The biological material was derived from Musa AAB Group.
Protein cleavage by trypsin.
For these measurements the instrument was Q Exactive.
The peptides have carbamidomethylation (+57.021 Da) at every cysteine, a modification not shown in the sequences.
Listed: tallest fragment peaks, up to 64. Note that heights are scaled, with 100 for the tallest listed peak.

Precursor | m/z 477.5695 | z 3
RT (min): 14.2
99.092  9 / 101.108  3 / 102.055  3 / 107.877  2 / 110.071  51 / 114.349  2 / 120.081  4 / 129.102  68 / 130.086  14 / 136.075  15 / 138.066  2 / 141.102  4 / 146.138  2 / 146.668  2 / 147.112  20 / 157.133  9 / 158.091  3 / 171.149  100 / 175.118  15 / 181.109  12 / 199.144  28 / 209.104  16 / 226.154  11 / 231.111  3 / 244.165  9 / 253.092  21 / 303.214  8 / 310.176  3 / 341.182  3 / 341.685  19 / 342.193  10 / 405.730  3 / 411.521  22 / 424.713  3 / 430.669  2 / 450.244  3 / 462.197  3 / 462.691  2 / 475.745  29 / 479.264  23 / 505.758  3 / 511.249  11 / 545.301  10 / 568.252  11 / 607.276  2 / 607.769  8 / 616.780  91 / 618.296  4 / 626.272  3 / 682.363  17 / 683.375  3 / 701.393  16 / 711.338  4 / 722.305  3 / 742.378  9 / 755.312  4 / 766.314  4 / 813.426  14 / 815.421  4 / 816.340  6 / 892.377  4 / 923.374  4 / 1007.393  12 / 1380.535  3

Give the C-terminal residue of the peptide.
That is lysine (K).

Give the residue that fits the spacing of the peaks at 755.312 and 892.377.
A gap of 137.065 fits histidine (H), residue mass 137.059.

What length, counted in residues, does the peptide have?
12 residues in total.

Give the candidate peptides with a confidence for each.
VVPKDHEDSNYK (almost certain)

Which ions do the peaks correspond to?
101.108 K immonium, 102.055 E immonium, 110.071 H immonium, 129.102 y1-H2O, 130.086 y1-NH3, 136.075 Y immonium, 147.112 y1, 171.149 a2, 199.144 b2, 226.154 internal PK, 253.092 internal DH, 310.176 y2, 341.182 internal PKD, 411.521 y10^3, 511.249 y4, 568.252 y9^2, 607.769 y10-H2O^2, 616.780 y10^2, 626.272 y5, 722.305 internal PKDHED, 755.312 y6, 892.377 y7, 1007.393 y8